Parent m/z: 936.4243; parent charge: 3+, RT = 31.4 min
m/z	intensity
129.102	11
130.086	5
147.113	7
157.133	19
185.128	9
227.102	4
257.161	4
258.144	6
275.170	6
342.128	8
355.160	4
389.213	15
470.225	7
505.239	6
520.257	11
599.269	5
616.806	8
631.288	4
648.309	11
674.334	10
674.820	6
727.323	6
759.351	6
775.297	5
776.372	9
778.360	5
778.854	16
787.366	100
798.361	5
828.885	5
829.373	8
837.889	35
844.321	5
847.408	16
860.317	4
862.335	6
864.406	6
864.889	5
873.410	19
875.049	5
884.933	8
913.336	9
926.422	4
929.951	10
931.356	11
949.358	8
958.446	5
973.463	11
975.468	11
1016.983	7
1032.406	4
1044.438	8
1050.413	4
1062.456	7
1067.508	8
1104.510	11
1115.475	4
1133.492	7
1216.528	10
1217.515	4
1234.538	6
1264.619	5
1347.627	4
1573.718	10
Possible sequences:
1. AINSC[Trioxidation]HTSSLATPEDKEQAQQMNQK, 0.85
PTMs: trioxidation on C5 | Explained intensity: 89% | Bonds covered: 19 of 24 | Protein: Prolactin (PRL, P01236) | Measured neutral mass: 2806.251 Da | Order not fixed by the main ion series: A1-I2, N3-H6, P13-E14
Identified fragments:
787.366 y13++
837.889 y14++
873.410 y15++
157.133 a2
847.408 y7
778.854 y13-NH3++
389.213 y3
975.468 y8
129.102 y1-H2O
648.309 y5
1104.510 y9
520.257 y4
973.463 y17++
931.356 b9-H2O
1216.528 b12-H2O
929.951 y16++
1573.718 y13
776.372 y6
185.128 b2
829.373 y14-NH3++
1067.508 y19++
1044.438 b10-H2O
949.358 b9
616.806 y10++
342.128 int(PED)
1016.983 y18++
470.225 int(PEDK)
1062.456 b10
147.113 y1
1133.492 b11
275.170 y2
258.144 y2-NH3
1234.538 b12
864.406 y15-H2O++
759.351 y6-NH3
727.323 int(PEDKEQ)
862.335 b8
864.889 y15-NH3++
775.297 b7
875.049 y23+++
958.446 y8-NH3
844.321 b8-H2O
130.086 y1-NH3
599.269 int(PEDKE)
778.360 y13-H2O++
828.885 y14-H2O++
631.288 y5-NH3
1115.475 b11-H2O
1347.627 y11
1217.515 b12-NH3
227.102 int(PE)
257.161 y2-H2O

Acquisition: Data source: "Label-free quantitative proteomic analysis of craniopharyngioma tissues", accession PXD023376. Sample species: Homo sapiens. Experimental condition: material: tumor tissue; clinical group: adamantinomatous craniopharyngioma. Proteins were subjected to digestion with trypsin. MS/MS on Q Exactive Plus, fragmentation by HCD.